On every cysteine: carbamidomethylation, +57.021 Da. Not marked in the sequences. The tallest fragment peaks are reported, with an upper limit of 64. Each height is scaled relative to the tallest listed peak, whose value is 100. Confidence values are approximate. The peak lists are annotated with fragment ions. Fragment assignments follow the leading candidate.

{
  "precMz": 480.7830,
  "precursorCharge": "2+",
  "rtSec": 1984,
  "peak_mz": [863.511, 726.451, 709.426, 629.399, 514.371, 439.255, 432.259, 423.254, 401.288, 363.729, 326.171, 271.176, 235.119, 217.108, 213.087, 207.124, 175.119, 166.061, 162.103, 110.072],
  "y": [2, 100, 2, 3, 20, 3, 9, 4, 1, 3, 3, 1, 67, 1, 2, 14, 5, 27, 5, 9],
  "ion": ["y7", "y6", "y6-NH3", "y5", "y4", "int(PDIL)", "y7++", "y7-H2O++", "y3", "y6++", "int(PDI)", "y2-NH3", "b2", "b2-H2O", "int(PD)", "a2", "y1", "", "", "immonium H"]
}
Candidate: PHPDILIR - 99%
Formula: C44H73N13O11
Calculated mass: 959.5553 Da
Error: -4.0 ppm
Explained intensity: 89%
Protein's organism: Homo sapiens
Precursor neutral mass: 959.551 Da
Stretches of unproven order: none

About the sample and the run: Taxonomy: Homo sapiens. Peptides were fragmented with HCD.